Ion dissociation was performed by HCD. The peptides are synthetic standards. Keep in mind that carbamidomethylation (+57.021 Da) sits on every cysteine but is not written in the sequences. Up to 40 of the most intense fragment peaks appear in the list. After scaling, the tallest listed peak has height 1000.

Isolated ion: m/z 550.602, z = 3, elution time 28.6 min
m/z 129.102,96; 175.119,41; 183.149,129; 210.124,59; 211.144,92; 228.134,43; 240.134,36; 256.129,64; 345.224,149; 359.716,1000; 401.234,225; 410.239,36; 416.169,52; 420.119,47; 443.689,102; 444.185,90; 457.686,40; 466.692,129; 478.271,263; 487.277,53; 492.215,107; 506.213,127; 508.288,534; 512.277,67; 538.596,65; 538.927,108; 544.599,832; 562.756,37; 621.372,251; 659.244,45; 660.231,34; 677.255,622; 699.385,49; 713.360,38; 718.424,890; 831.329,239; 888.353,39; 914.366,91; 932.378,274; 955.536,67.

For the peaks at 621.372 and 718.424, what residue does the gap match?
The interval measures 97.052 and matches proline (P), residue mass 97.053.

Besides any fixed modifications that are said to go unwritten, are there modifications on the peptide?
No, nothing to report.

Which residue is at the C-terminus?
Arginine [R].

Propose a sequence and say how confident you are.
KESCGDPGTPLYGIR [confident]

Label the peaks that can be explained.
175.12 y1
345.22 y3
508.29 y4
621.37 y5
718.42 y6
359.72 y6 2+
410.24 y7 2+
487.28 y9 2+
677.26 b6
831.33 b8
416.17 b8 2+
932.38 b9
466.69 b9 2+
401.23 y7-H2O 2+
955.54 y9-H2O
478.27 y9-H2O 2+
240.13 b2-H2O
659.24 b6-H2O
660.23 b6-NH3
914.37 b9-H2O
457.69 b9-H2O 2+
506.21 b10-H2O 2+
562.76 b11-H2O 2+
544.60 precursor-H2O 3+
183.15 int. PL-CO
211.14 int. PL
256.13 int. PGT
420.12 int. SCGD